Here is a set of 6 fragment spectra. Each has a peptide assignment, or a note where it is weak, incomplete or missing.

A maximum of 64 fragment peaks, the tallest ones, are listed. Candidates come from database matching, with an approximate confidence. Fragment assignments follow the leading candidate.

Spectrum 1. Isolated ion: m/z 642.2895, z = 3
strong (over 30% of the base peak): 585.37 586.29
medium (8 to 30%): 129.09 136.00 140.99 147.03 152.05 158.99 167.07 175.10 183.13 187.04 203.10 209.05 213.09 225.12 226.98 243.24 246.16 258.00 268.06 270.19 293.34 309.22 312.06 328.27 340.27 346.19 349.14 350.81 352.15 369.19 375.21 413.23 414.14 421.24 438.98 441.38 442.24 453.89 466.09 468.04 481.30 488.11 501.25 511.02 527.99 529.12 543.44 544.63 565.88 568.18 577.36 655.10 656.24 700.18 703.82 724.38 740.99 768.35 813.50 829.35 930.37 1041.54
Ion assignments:
* 246.16 = y2 +AR
* 375.21 = y3 +E
* 585.37 = y5 +PL
* 293.34 = y5^2
* 350.81 = y6^2 +D
* 829.35 = y7 +E
* 930.37 = y8 +T
* 501.25 = b6-98
* 768.35 = b9-98
* 147.03 = a2
* 175.10 = y1 or b2
* 586.29 = y5 13C
Sequence: SSGSLS(ph)PGLETEDPLEAR
Posterior probability: 35%
Could also be: S(ph)SGSLSPGLETEDPLEAR (35%); SS(ph)GSLSPGLETEDPLEAR (15%); SSGS(ph)LSPGLETEDPLEAR (10%)
The doubt is over which residue is modified.
From protein: 182 kDa tankyrase-1-binding protein (Tnks1bp1, P58871)

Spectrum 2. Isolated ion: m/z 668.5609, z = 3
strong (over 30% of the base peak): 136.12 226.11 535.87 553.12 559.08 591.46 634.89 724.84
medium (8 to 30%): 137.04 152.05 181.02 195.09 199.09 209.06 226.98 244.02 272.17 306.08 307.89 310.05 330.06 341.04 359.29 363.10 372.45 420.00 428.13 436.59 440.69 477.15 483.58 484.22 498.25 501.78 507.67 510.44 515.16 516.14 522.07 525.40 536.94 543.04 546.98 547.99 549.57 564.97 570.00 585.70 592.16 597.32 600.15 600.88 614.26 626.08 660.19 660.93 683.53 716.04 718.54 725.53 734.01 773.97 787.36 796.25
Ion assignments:
* 272.17 = y2 +PR
* 428.13 = y3 +R
* 515.16 = y4 +S
* 614.26 = y5 +V
* 244.02 = b2 +EN
* 535.87 = y9-98^2
* 226.11 = b2-18
Sequence: ENES(ph)S(ph)ES(ph)EEEVSRPR
Posterior probability: 95%
Error: +0.7 ppm | From protein: Nipped-B-like protein (Nipbl, Q6KCD5)

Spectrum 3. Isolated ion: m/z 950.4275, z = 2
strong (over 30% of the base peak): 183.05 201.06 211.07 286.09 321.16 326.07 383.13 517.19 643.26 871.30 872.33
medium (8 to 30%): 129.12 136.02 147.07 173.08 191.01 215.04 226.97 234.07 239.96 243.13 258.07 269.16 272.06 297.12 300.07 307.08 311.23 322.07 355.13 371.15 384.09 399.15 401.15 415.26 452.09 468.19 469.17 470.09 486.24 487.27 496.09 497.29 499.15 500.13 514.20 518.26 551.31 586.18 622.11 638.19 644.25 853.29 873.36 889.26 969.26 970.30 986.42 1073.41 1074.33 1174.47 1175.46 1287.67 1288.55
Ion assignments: none made
Sequence: no reliable match

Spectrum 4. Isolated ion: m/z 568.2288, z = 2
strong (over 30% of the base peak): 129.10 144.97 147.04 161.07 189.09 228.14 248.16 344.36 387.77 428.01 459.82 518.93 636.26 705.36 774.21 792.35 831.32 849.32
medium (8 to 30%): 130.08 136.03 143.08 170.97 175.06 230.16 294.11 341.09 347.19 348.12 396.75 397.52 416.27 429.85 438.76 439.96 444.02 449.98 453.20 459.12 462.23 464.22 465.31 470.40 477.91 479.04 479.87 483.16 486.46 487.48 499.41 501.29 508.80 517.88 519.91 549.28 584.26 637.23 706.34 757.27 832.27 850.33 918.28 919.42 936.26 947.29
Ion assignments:
* 147.04 = y1 +K
* 248.16 = y2 +T
* 347.19 = y3 +V
* 462.23 = y4 +D
* 549.28 = y5 +S
* 636.26 = y6 +S
* 947.29 = y9 +GSS(ph)
* 517.88 = y10^2 +S
* 189.09 = b2 +TS
* 129.10 = y1-18
* 230.16 = y2-18
* 705.36 = y7-98
* 792.35 = y8-98
* 849.32 = y9-98
* 170.97 = b2-18
* 228.14 = b3-18
* 161.07 = a2
* 518.93 = parent-98^2
* 706.34 = y7-98 13C
* 850.33 = y9-98 13C
Sequence: TSGSS(ph)SSDVTK
Posterior probability: 70%
Could also be: TSGS(ph)SSSDVTK (25%); TSGSSS(ph)SDVTK (5%)
The doubt is over which residue is modified.
From protein: Cytospin-B (Specc1, Q5SXY1)

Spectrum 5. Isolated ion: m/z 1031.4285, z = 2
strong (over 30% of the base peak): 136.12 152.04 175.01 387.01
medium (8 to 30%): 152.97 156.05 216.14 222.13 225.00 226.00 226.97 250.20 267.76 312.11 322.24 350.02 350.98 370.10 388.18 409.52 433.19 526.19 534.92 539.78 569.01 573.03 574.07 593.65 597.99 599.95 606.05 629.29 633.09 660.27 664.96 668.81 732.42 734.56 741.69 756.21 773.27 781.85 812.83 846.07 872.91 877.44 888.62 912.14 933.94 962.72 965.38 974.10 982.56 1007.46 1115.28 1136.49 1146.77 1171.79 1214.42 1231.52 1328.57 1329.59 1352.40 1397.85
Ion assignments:
* 175.01 = y1 +R
* 387.01 = y3 +PD
* 660.27 = y6 +SGE
* 773.27 = y7 +I
* 1007.46 = y9 +SF
* 1231.52 = y11 +SH
* 1328.57 = y12 +P
* 664.96 = y12^2
* 370.10 = y3-17
* 982.56 = parent-98^2
* 136.12 = imm(Y)
* 388.18 = y3 13C
Sequence: ASYSGTS(ph)PSHSFISGEPDR
Posterior probability: 40%
Could also be: ASYS(ph)GTSPSHSFISGEPDR (25%); ASYSGT(ph)SPSHSFISGEPDR (20%); AS(ph)YSGTSPSHSFISGEPDR (10%)
The doubt is over which residue is modified.
From protein: Pleckstrin homology-like domain family B member 2 (Phldb2, Q8K1N2)

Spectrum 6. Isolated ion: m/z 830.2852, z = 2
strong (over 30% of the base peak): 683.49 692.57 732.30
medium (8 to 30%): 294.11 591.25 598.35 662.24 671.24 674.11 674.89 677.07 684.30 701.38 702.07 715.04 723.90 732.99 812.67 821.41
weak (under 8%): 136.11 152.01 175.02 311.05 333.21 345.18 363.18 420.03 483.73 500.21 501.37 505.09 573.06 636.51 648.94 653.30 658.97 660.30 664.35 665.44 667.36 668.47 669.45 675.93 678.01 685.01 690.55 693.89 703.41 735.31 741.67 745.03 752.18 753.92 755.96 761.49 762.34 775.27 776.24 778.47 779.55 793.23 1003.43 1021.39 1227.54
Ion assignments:
* 175.02 = y1 +R
* 591.25 = y5
* 683.49 = y10^2
* 752.18 = y11^2 +H
* 294.11 = b2 +RH
* 598.35 = b4 +S(ph)H
* 692.57 = b10^2
* 345.18 = y3-18
* 660.30 = y6-98
* 674.89 = y10-18^2
* 703.41 = y11-98^2
* 500.21 = b4-98
* 667.36 = b5-98
* 821.41 = parent-18^2
Sequence: RHS(ph)HS(ph)HS(ph)PMSTR
Posterior probability: 45%
Could also be: RHSHS(ph)HS(ph)PMS(ph)TR (15%); RHS(ph)HSHS(ph)PMS(ph)TR (10%); RHSHS(ph)HS(ph)PMST(ph)R (10%); something else (20%)
The doubt is over which residue is modified.

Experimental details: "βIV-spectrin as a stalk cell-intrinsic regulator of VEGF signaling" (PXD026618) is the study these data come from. Origin (species): Mus musculus. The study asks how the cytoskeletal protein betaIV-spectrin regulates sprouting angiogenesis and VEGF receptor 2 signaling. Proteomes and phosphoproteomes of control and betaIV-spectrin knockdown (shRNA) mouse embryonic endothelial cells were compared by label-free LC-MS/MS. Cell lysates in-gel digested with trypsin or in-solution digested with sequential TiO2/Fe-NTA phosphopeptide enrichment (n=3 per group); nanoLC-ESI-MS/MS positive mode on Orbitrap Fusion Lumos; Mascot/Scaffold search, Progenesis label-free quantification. Run on Orbitrap Fusion Lumos. Fragment m/z values are accurate only to about 0.5.